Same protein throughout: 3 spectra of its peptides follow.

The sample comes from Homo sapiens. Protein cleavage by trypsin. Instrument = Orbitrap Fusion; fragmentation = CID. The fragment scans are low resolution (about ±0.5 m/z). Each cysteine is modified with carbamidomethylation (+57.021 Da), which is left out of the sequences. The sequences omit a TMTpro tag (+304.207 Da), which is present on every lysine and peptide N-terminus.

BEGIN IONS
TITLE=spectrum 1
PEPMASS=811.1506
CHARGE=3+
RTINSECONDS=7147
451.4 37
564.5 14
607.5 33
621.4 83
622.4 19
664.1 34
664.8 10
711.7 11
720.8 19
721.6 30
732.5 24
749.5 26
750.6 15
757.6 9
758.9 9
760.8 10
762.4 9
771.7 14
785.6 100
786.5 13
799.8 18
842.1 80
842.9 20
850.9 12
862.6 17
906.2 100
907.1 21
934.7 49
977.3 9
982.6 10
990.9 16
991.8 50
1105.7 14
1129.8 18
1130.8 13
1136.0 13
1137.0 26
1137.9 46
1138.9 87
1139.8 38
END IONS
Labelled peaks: 451.4 = y1 +K | 564.5 = y2 +L | 621.4 = y3 +G | 749.5 = y4 +Q | 862.6 = y5 +L | 991.8 = y6 +E | 1105.7 = y7 +N | 607.5 = b6^2+ | 664.1 = b7^2+ +L | 720.8 = b8^2+ +N | 785.6 = b9^2+ +E | 842.1 = b10^2+ +L | 906.2 = b11^2+ +Q | 934.7 = b12^2+ +G | 732.5 = y4-17 | 982.6 = b13-17^2+ or b13-18^2+ | 622.4 = y3 13C | 750.6 = y4 13C
Proposed peptide: KGGSFQLNELQGLK [99%]

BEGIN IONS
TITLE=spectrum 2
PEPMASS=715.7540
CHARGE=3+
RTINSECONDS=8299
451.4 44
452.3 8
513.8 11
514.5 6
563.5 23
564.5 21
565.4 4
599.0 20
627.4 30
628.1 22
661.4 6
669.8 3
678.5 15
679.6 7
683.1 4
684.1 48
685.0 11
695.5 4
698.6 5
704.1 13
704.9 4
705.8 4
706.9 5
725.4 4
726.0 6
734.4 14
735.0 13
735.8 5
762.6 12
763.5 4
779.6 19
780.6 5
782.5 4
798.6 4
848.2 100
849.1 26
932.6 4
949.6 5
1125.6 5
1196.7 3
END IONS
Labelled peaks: 451.4 = y1 +K | 564.5 = y2 +L | 678.5 = y3 +N | 779.6 = y4 +T | 949.6 = y6 +GI | 513.8 = b6^2+ | 1125.6 = b7 +V | 1196.7 = b8 +A | 599.0 = b8^2+ | 627.4 = b9^2+ +G | 684.1 = b10^2+ +I | 734.4 = b11^2+ +T | 848.2 = b13^2+ +NL | 661.4 = y3-17 | 762.6 = y4-17 | 932.6 = y6-17 | 725.4 = b11-18^2+ | 563.5 = b7^2+ or b2-18 | 452.3 = y1 13C | 565.4 = y2 13C | 679.6 = y3 13C | 763.5 = y4-17 13C | 780.6 = y4 13C
Proposed peptide: YLGPQYVAGITNLK [99%]

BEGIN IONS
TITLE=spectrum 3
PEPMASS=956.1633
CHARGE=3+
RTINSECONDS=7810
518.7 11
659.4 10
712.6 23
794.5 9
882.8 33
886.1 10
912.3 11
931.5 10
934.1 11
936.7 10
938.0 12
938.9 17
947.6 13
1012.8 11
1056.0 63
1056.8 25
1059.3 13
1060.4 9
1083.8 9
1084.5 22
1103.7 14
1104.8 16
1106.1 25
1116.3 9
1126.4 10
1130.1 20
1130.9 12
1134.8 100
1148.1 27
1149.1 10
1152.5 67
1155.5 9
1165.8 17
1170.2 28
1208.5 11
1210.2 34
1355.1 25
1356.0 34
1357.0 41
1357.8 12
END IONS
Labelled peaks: 659.4 = y5 | 712.6 = y9^2+ | 882.8 = y13^2+ | 1056.0 = y16^2+ +SCV | 1134.8 = y18^2+ +SA | 1208.5 = y19^2+ +F | 1103.7 = b7 | 938.9 = b12^2+ | 1104.8 = b15^2+ +GQF | 1210.2 = b17^2+ +PN
Proposed peptide: FFSASCVPGADKGQFPNLCR [98%]

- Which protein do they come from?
  Lactotransferrin (LTF, P02788).

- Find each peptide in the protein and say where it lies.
  KGGSFQLNELQGLK (119-132), FFSASCVPGADKGQFPNLCR (171-190), YLGPQYVAGITNLK (681-694).

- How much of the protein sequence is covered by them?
  48/710 residues (7%).